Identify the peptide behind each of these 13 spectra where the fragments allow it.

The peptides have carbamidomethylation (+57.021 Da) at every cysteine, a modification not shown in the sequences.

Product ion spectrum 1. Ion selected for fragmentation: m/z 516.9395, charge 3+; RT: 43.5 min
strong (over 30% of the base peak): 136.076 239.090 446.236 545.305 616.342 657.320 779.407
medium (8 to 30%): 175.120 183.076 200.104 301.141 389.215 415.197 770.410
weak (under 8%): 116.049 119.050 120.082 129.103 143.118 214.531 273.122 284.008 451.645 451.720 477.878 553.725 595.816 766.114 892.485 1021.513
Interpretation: AQASGIELYAVGVDR (0.99)
Mods: none | Mass error: +1.5 ppm | Intensity explained: 73% | Bond coverage: 9 of 14 | Source protein: Matrilin-3 (MATN3, O15232) | Residues: 210-224 | Taxon: Homo sapiens
Peak labels: y4 (446.24), y5 (545.31), imm(Y) (136.08), y6 (616.34), y7 (779.41), b7 (657.32), y1 (175.12), b8 (770.41), b2 (200.10), y3 (389.22), b2-NH3 (183.08), b5 (415.20), y8 (892.49), y2-NH3 (273.12)

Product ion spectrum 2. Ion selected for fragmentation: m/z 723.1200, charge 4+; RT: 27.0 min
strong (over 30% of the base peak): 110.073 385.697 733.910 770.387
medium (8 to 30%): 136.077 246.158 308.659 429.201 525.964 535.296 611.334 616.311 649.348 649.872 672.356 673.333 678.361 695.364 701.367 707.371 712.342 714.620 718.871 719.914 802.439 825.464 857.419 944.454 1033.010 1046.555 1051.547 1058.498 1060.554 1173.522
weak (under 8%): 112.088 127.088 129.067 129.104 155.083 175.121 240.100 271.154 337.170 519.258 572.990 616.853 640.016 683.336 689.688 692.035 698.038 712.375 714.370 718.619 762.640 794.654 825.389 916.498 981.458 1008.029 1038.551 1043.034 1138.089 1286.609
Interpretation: GGRPGLSSLPPRGPHHLDNSSPGPGSEAR (0.99)
Mods: none | Mass error: +4.1 ppm | Intensity explained: 74% | Bond coverage: 16 of 28 | Source protein: Ataxin-2-like protein (ATXN2L, Q8WWM7) | Residues: 371-399 | Taxon: Homo sapiens
Peak labels: y8 (770.39), b15^2 (733.91), imm(H) (110.07), y8^2 (385.70), b18^3 (611.33), y7 (673.33), b19^3 (649.35), b21-H2O^2 (1051.55), y12 (1173.52), y6 (616.31), y9 (857.42), b16^2 (802.44), b16^3 (535.30), y11 (1058.50), y6^2 (308.66), precursor-NH3^4 (718.87), b21^3 (707.37), y2 (246.16), y10 (944.45), int. GPHH (429.20), b9 (825.46), y20^2 (1033.01), b20^3 (678.36), y14^2 (712.34), b21^2 (1060.55), b8 (712.38), b3 (271.15), y1 (175.12), b18^2 (916.50), precursor-H2O^4 (718.62), b17^3 (572.99), y13 (1286.61), int. PG (155.08), y5 (519.26), b20-H2O^2 (1008.03), y7^2 (337.17), b13^2 (616.85), int. PG-CO (127.09), imm(R-NH3) (112.09)

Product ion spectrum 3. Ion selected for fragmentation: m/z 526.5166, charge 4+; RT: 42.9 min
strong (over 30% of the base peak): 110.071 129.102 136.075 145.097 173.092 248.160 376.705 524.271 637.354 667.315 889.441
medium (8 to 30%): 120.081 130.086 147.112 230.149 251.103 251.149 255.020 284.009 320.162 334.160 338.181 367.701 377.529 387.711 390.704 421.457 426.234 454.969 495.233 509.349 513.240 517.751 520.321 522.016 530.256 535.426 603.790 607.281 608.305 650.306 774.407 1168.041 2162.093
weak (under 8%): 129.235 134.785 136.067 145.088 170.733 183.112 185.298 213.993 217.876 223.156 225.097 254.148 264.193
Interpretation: TANKDHLVTAYN[Deamidated]HLFETK (0.99)
Mods: deamidation on N12 | Mass error: -2.8 ppm | Intensity explained: 68% | Bond coverage: 10 of 17 | Source protein: Peptidyl-prolyl cis-trans isomerase FKBP3 (FKBP3, Q00688) | Residues: 53-70 | Taxon: Homo sapiens
Peak labels: a2 (145.10), y2 (248.16), imm(Y) (136.08), b6 (667.32), b2 (173.09), y5 (637.35), y1-H2O (129.10), y4 (524.27), imm(H) (110.07), y7 (889.44), y1 (147.11), int. HL (251.15), b7^2 (390.70), y2-H2O (230.15), b6^2 (334.16), int. NKDH (495.23), y10-H2O^2 (603.79), y6 (774.41), y6^2 (387.71), y8-H2O^2 (517.75), imm(F) (120.08), y1-NH3 (130.09), precursor-H2O^4 (522.02), b5 (530.26), int. HL-CO (223.16)

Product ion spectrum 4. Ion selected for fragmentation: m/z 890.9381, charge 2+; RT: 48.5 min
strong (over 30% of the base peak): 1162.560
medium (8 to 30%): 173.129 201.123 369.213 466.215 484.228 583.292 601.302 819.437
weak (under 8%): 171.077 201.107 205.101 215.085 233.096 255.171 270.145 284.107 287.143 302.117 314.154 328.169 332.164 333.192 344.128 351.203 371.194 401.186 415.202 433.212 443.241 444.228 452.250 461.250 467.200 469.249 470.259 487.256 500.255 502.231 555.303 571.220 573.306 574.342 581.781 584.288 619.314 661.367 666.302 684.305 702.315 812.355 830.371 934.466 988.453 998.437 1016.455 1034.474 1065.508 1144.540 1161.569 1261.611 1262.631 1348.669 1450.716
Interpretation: SLMTSVPMN[Deamidated]GTSIQWK (0.99)
Mods: deamidation on N9 | Mass error: +4.5 ppm | Intensity explained: 65% | Bond coverage: 12 of 15 | Source protein: Endothelin-1 receptor (EDNRA, P25101) | Residues: 393-408 | Taxon: Homo sapiens
Peak labels: y10 (1162.56), b2 (201.12), b6-H2O (601.30), y7 (819.44), a2 (173.13), b3 (332.16), int. MT (233.10), b5-H2O (502.23), y10-H2O (1144.54), y10^2 (581.78), y11 (1261.61), y12 (1348.67), y3 (461.25), y8 (934.47), b4 (433.21), y3-NH3 (444.23), y5 (661.37), b4-H2O (415.20), y3-H2O (443.24), int. PMN[Deamidated] (344.13), y2 (333.19), int. MT-H2O (215.09), y9 (1065.51), y4 (574.34), int. MT-CO (205.10), int. VPM (328.17), b3-H2O (314.15), b6 (619.31)

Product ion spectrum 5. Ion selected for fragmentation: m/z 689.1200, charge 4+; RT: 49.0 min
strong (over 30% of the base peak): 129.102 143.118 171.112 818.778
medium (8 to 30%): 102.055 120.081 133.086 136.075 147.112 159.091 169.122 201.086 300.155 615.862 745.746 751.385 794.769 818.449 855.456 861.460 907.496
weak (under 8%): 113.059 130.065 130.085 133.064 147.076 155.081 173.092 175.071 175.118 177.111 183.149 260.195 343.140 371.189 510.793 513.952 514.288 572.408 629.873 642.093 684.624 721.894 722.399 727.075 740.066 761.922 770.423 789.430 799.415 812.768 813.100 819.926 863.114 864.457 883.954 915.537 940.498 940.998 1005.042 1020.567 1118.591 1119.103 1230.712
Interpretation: GLEAFGGLKLEDTYTN[Deamidated]KDLDKALLK (0.50); or GLEAFGGLKLEDTYTNKDLDKALLK picked at isotope +1 (0.50)
Source protein: Hydroxymethylglutaryl-CoA synthase, mitochondrial (HMGCS2, P54868) | Residues: 334-358 | Taxon: Homo sapiens
Peak labels under the best match: a2 (143.12), b2 (171.11), y1-H2O (129.10), y22^3 (818.78), imm(F) (120.08), imm(Y) (136.08), b3 (300.16), b9-H2O (855.46), imm(E) (102.06), int. EA (201.09), y1 (147.11), y8 (915.54), y16^2 (941.00), y2 (260.20), y5 (572.41), y1-NH3 (130.09), y17^2 (1005.04), int. EA-CO (173.09), y14^2 (819.93), precursor-H2O^4 (684.62), y19^3 (727.08), b4 (371.19), y20^2 (1118.59)

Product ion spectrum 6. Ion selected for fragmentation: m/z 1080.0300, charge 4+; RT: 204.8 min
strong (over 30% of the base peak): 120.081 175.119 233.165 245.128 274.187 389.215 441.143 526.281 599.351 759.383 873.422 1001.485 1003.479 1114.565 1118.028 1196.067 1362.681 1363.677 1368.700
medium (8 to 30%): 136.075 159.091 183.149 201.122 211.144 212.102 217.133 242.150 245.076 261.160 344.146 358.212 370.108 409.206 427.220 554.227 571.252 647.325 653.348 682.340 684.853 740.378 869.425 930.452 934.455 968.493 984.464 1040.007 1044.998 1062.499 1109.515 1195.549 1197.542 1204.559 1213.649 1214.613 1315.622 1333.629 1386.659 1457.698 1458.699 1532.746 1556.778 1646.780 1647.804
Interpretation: FLGPEIFFHPEFANPDFTQPISEVVDEVIQNCPIDVR picked at isotope +1 (0.85); or other (0.15)
Mods: only the fixed ones | Intensity explained: 57% | Bond coverage: 17 of 36 | Source protein: Actin-related protein 3 (ACTR3, P61158) | Residues: 276-312 | Taxon: Homo sapiens
Peak labels: y2 (274.19), y5 (599.35), y7 (873.42), y8 (1001.49), y9 (1114.57), y1 (175.12), imm(F) (120.08), y6 (759.38), y3 (389.22), b17^2 (1003.48), a2 (233.17), b19^2 (1118.03), y10 (1213.65), int. PI-CO (183.15), b19-NH3^2 (1109.52), b2 (261.16), b14 (1646.78), y8-NH3 (984.46), y12 M+1 (1458.70), y12 (1457.70), y34^3 (1333.63), int. PISE (427.22), b18-H2O^2 (1045.00), int. DE (245.08), int. PI (211.14), int. IQ (242.15), int. VDE (344.15), int. NP (212.10), int. IS (201.12), b13 (1532.75), y13 (1556.78)

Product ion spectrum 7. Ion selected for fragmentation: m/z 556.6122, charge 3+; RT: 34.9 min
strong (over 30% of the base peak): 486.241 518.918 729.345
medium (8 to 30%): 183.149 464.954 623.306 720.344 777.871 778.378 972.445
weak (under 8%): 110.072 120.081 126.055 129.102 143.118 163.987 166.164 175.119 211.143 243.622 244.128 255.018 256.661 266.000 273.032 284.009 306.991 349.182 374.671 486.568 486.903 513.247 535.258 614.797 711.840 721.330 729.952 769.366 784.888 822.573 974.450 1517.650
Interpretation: LPPDRVGANFDHSSR (0.99)
Mods: none | Mass error: -1.7 ppm | Intensity explained: 73% | Bond coverage: 7 of 14 | Source protein: Centrosomal AT-AC splicing factor (CENATAC, Q86UT8) | Residues: 277-291 | Taxon: Homo sapiens
Peak labels: y13^2 (729.35), y14^3 (518.92), y4 (486.24), y11^2 (623.31), a2 (183.15), y13-H2O^2 (720.34), y14^2 M+1 (778.38), y14^2 (777.87), y11-NH3^2 (614.80), y3 (349.18), b2 (211.14), y1 (175.12), imm(F) (120.08), y13^3 (486.57), y6^2 (374.67), imm(H) (110.07), y4^2 (243.62)

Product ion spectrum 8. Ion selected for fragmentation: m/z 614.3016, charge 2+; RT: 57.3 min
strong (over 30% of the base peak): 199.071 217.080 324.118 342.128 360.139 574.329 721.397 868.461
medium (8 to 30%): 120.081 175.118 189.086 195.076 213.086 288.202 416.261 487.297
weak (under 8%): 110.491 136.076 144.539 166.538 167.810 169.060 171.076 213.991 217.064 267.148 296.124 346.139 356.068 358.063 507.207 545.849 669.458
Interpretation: [Acetyl]-TSEFFSAQLR (0.99)
Mods: acetylation on the N-terminus | Mass error: -3.7 ppm | Intensity explained: 78% | Bond coverage: 7 of 9 | Source protein: Glutathione hydrolase light chain 1 (GGTLC1, Q9BX51) | Residues: 2-11 | Taxon: Homo sapiens
Peak labels: y6 (721.40), y5 (574.33), b3 (360.14), int. SE-H2O (199.07), b3-H2O (342.13), int. SE (217.08), y7 (868.46), y4 (487.30), imm(F) (120.08), b2-H2O (213.09), y2 (288.20), y1 (175.12), y3 (416.26), int. SE-CO (189.09), b4 (507.21)

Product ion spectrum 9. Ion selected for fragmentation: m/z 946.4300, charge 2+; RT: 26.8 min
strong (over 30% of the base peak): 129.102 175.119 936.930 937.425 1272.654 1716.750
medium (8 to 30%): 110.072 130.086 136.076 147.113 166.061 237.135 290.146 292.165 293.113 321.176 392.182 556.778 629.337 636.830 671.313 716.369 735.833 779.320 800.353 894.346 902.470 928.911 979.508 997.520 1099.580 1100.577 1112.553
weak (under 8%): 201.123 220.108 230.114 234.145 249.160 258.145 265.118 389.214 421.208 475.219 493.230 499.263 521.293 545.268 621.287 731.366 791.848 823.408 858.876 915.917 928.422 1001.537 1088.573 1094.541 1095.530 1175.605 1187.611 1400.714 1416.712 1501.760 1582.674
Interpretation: YKEENDDFASFRVDR picked at isotope +1 (0.90)
Mods: none | Intensity explained: 53% | Bond coverage: 8 of 14 | Source protein: Histidine-rich glycoprotein (HRG, P04196) | Residues: 165-179 | Taxon: Homo sapiens
Peak labels: y1 (175.12), precursor-NH3^2 (937.43), precursor-H2O^2 (936.93), b14 (1716.75), b7 (894.35), y8 (997.52), b6 (779.32), y2 (290.15), imm(Y) (136.08), y9 (1112.55), y12^2 (735.83), y11^2 (671.31), y8-H2O (979.51), y13^2 (800.35), b2 (292.17), y9^2 (556.78), y8^2 (499.26), y9-H2O (1094.54), y13-NH3 (1582.67), b14^2 (858.88), b3 (421.21), y9-NH3 (1095.53), y13-NH3^2 (791.85), int. KE (258.15), y3 (389.21)

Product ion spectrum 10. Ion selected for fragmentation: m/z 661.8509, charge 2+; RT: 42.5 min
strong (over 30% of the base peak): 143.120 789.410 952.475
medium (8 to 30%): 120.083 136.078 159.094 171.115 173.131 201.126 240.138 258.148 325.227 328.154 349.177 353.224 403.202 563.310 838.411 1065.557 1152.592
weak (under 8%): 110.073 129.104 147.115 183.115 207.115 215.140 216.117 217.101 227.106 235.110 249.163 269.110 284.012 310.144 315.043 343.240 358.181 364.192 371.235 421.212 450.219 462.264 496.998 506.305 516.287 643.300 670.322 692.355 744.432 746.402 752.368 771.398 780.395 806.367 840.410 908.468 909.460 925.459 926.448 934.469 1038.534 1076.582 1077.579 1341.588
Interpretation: GISIYPETLSN[Deamidated]K (0.99)
Mods: deamidation on N11 | Mass error: +8.1 ppm | Intensity explained: 75% | Bond coverage: 9 of 11 | Source protein: Synaptotagmin-11 (SYT11, Q9BT88) | Residues: 61-72 | Taxon: Homo sapiens
Peak labels: y7 (789.41), y8 (952.48), a2 (143.12), b3 (258.15), b3-H2O (240.14), int. IS-CO (173.13), imm(Y) (136.08), y10 (1152.59), b2 (171.12), b4-H2O (353.22), int. IS (201.13), y5 (563.31), y9 (1065.56), y3 (349.18), int. PET (328.15), y1 (147.12), y7-H2O (771.40), y8-H2O (934.47), b4 (371.24), y1-H2O (129.10), int. TL (215.14), int. PETLSN[Deamidated] (643.30), int. PE (227.11), y6 (692.36), y4 (462.26), int. PET-H2O (310.14), a4 (343.24), b5-H2O (516.29), int. SIY (364.19), int. IS-H2O (183.12)

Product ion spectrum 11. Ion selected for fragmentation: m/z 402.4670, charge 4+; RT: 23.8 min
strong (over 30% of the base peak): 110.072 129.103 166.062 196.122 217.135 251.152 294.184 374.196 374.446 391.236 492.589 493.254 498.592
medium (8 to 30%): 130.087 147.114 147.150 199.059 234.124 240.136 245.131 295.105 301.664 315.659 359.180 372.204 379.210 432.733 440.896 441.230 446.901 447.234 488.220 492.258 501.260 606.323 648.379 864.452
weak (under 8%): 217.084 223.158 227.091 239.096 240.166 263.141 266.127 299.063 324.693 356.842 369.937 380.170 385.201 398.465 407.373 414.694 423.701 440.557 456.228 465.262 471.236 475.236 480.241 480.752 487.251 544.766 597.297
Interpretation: IHQNIHSEEKPFK (0.99)
Mods: none | Mass error: +7.8 ppm | Intensity explained: 69% | Bond coverage: 11 of 12 | Source protein: Zinc finger protein 667 (ZNF667, Q5HYK9) | Residues: 432-444 | Taxon: Homo sapiens
Peak labels: y1-H2O (129.10), imm(H) (110.07), y3 (391.24), b4 (493.25), y12^4 (374.20), y12^4 M+1 (374.45), y12^3 (498.59), b2 (251.15), y3^2 (196.12), int. PF-CO (217.14), y2 (294.18), y1-NH3 (130.09), y1 (147.11), y8^2 (501.26), int. PF (245.13), y7 (864.45), y7^2 (432.73), y8-H2O^2 (492.26), y5 (648.38), b3 (379.21), b6^2 (372.20), a2 (223.16), a4 (465.26), int. HQN (380.17), int. HQ (266.13), b8^2 (480.24), b8-H2O^2 (471.24), b9^2 (544.77), int. SE (217.08), y5^2 (324.69)

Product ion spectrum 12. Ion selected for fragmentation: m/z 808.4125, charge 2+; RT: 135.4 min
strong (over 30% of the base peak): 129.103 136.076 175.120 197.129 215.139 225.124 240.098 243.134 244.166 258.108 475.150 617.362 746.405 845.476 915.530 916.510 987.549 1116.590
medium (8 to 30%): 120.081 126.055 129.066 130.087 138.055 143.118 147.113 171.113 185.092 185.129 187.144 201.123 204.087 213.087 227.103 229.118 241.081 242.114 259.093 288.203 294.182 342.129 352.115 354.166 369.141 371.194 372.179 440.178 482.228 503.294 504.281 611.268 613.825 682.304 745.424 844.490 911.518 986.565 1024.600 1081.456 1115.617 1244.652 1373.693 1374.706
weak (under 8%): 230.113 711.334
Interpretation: EIEQEAAVELSQ[Deamidated]LR (0.99)
Mods: deamidation on Q12 | Mass error: +0.2 ppm | Intensity explained: 58% | Bond coverage: 11 of 13 | Source protein: Cytochrome b-c1 complex subunit Rieske, mitochondrial (UQCRFS1, P47985) | Residues: 183-196 | Taxon: Homo sapiens
Peak labels: y9 (987.55), a2 (215.14), y8 (916.51), y6 (746.41), y7 (845.48), y10 (1116.59), int. EQ (258.11), int. EQ-H2O (240.10), y5 (617.36), b2 (243.13), b2-H2O (225.12), y1 (175.12), b3-H2O (354.17), y2 (288.20), y4 (504.28), y11 (1244.65), y12 (1373.69), y12 M+1 (1374.71), int. LS (201.12), b5-H2O (611.27), b4-H2O (482.23), int. IEQ (371.19), int. AV (171.11), b3 (372.18), int. AV-CO (143.12), y11-H2O^2 (613.83), b6-H2O (682.30), int. VE (229.12), int. EQ-CO (230.11)

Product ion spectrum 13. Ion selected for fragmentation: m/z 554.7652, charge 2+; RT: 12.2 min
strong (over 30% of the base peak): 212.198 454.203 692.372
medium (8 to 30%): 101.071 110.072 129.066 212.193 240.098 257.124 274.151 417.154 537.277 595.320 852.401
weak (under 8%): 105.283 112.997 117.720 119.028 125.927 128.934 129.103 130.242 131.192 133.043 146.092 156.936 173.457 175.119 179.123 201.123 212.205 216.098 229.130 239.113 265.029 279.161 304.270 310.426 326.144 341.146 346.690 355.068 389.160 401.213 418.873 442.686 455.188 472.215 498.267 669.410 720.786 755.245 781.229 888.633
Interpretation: AGQCPPPPER (0.99)
Mods: only the fixed ones | Mass error: +2.5 ppm | Intensity explained: 53% | Bond coverage: 7 of 9 | Source protein: Structure-specific endonuclease subunit SLX4 (SLX4, Q8IY92) | Residues: 516-525 | Taxon: Homo sapiens
Peak labels: y6 (692.37), b3 (257.12), y5 (595.32), y7 (852.40), a2 (101.07), b4 (417.15), b3-NH3 (240.10), b2 (129.07), y1 (175.12), y6^2 (346.69), b3-H2O (239.11), y4 (498.27), y3 (401.21), a4 (389.16), imm(C(cam)) (133.04), a3 (229.13)

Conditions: The specimen is from Homo sapiens. Digestion was done with trypsin. Note that fragmentation was by HCD.